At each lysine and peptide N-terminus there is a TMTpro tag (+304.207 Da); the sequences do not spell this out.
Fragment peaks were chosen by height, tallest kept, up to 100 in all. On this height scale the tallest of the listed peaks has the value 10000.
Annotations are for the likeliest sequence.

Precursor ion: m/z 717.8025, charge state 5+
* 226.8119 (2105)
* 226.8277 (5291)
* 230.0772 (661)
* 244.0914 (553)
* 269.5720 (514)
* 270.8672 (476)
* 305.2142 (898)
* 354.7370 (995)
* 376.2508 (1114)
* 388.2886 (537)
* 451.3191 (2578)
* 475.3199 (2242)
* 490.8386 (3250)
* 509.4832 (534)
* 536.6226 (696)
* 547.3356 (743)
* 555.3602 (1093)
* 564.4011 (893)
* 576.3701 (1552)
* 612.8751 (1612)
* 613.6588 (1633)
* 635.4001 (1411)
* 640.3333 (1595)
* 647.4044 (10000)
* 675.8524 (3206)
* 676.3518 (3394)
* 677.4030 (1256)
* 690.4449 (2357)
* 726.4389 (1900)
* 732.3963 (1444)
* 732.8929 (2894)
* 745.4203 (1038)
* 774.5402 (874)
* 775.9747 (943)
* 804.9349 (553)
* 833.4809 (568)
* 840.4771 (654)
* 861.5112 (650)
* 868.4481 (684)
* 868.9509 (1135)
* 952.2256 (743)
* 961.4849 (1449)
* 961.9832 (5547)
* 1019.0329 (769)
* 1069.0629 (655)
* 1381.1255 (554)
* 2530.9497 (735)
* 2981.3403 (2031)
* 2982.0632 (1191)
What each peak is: 451.3191 (y1 +K) | 490.8386 (y3^2 +PK) | 555.3602 (y4^2 +E) | 612.8751 (y5^2 +D) | 726.4389 (y7^2 +VQ) | 775.9747 (y8^2 +V) | 640.3333 (b9^2) | 675.8524 (b10^2 +A) | 732.3963 (b11^2 +L) | 868.4481 (b14^2 +SGQ) | 961.4849 (b16^2 +EG) | 305.2142 (cleaved tag) | 676.3518 (b10^2 isotope) | 868.9509 (b14^2 isotope)
Proposed sequence: SVSRDEVMAALSGQEGIVVQDEPKK, good
Modified residues: only the fixed ones
Explained intensity: 31%
Backbone bonds with an ion: 11 of 24
From protein: Aspartate-semialdehyde dehydrogenase (asd, Q6MQI2)
Residues: 245-269
Organism: Bdellovibrio bacteriovorus
Order not fixed by the main ion series: S1-A9, S12-Q14, E15-G16, V19-Q20, P23-K24

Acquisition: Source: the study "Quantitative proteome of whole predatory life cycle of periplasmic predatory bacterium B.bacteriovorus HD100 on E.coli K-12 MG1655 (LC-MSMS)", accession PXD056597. In terms of species, the sample is from Bdellovibrio bacteriovorus HD100. The sample: strain: HD100 and K-12 MG1655; material: cell pellet; genotype: wild type; medium: Ca/HEPES buffer. Cleavage enzyme: trypsin. MS/MS acquired on Orbitrap Fusion Lumos.